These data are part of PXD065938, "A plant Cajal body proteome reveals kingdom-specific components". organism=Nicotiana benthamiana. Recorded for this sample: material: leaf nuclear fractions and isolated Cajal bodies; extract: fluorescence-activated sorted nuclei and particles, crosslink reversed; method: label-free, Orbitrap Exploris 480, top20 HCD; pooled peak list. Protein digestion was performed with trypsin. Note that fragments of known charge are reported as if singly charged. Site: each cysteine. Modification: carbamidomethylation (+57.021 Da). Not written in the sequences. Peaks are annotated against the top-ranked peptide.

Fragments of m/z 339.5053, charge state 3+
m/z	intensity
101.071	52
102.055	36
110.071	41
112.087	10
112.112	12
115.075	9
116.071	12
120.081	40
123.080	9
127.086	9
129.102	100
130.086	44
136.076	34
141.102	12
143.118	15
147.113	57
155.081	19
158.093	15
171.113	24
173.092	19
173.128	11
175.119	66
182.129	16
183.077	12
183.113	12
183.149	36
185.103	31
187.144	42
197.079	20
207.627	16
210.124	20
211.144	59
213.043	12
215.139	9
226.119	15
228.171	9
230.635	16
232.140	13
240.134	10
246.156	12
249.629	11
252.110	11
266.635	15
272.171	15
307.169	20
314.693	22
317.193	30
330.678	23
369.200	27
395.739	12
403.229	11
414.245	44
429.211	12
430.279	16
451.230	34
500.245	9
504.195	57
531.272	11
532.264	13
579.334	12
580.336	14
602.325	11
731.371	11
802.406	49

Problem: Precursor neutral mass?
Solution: In daltons, 1015.494, from (m/z − 1.00728) × 3.

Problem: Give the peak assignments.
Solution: y1 at 175.119 | y2 at 246.156 | y3 at 317.193 | y4 at 414.245 | y4++ at 207.627 | b2 at 252.110 | b4 at 504.195 | y1-NH3 at 158.093 | Imm-H at 110.071 | Imm-R-NH3 at 112.087

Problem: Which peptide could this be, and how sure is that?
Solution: HNHDVPAAR, 99%

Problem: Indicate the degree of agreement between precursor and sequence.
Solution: The calculated value is m/z 339.5055, and the resulting error is -0.7 ppm.

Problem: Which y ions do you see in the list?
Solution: y1, y2, y3 and y4.

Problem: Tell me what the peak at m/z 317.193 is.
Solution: m/z 317.193 is assigned as y3, that is, the last 3 residues (AAR), charge 1+.

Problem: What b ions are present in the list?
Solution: b2 and b4.